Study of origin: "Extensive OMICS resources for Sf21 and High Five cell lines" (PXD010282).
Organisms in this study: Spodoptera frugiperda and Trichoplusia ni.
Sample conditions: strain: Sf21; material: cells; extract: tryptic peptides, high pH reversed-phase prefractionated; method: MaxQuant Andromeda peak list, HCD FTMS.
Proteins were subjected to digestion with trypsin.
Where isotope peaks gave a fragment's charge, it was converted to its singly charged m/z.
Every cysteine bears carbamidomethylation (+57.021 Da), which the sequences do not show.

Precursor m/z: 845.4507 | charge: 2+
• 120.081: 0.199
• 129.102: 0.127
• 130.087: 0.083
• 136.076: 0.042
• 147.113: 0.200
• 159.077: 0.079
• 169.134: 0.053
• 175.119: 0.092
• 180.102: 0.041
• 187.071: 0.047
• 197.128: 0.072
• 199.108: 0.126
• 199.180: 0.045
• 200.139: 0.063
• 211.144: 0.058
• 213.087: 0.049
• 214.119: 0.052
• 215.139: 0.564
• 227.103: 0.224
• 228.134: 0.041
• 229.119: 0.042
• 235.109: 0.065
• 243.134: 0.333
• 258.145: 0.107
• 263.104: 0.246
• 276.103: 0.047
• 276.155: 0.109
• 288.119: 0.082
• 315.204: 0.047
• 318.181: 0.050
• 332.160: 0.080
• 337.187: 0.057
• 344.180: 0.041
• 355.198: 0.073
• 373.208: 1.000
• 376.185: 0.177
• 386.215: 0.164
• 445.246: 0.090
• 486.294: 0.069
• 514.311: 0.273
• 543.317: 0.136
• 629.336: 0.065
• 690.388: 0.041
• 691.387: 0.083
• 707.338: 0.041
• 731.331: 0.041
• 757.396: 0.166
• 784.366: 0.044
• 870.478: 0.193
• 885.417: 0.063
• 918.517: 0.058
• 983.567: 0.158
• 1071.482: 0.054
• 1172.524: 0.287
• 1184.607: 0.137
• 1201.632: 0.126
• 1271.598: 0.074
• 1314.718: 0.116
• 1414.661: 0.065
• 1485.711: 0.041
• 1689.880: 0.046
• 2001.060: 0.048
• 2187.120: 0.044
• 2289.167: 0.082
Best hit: FDLLW[Dioxidation]LIQDKPNR (90%)
Modified residues: dioxidation on W5 | Monoisotopic mass: 1688.8886 Da | Precursor error: -1.0 ppm | Intensity explained: 30% | Bond coverage: 10 of 12 | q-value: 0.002 | Order not shown by the fragments: F1-D2, P11-N12
Fragment assignments: 120.081 imm(F), 175.119 y1, 235.109 a2, 263.104 b2, 376.185 b3, 386.215 y3, 445.246 int LLW[Dioxidation], 514.311 y4, 629.336 y5, 707.338 b5, 757.396 y6, 870.478 y7, 983.567 y8, 1184.607 y9-NH3, 1201.632 y9, 1314.718 y10